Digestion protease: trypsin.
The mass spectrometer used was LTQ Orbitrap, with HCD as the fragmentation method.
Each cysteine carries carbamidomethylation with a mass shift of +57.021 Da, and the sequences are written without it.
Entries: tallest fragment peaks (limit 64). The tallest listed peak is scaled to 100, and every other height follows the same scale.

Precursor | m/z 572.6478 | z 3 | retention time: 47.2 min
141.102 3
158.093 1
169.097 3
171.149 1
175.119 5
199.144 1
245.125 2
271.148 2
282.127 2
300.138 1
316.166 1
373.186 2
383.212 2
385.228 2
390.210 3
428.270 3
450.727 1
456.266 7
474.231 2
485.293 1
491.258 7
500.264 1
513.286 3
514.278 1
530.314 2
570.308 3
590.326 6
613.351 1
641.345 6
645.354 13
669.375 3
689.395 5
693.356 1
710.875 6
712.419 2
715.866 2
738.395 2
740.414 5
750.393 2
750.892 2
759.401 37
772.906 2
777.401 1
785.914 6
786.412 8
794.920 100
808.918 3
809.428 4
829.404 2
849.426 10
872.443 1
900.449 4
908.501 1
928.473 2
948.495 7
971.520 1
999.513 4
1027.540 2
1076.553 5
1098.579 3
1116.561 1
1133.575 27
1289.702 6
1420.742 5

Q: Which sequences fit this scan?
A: [Dimethyl]-VAPMK[Dimethyl]GQVCVVTGASR
Match probability: 90%

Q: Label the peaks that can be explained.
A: 141.102 int AP-CO; 158.093 y(1)-NH3; 169.097 int AP; 171.149 a(2); 175.119 y(1); 199.144 b(2); 245.125 y(2)-NH3; 300.138 int APM; 316.166 y(3)-NH3; 373.186 y(4)-NH3; 385.228 int PMK[Dimethyl]; 390.210 y(4); 456.266 int APMK[Dimethyl]; 474.231 y(5)-NH3; 491.258 y(5); 514.278 b(9)++; 570.308 int PMK[Dimethyl]GQ; 590.326 y(6); 645.354 y(12)++; 669.375 int PMK[Dimethyl]GQV; 689.395 y(7); 710.875 y(13)++; 750.393 y(14)-H2O++; 750.892 y(14)-NH3++; 759.401 y(14)++; 785.914 y(15)-H2O++; 786.412 y(15)-NH3++; 794.920 y(15)++; 849.426 y(8); 948.495 y(9); 1027.540 b(9); 1076.553 y(10); 1133.575 y(11); 1289.702 y(12); 1420.742 y(13)

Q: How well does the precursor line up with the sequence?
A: The theoretical m/z is 572.6480, which gives an error of -0.4 ppm.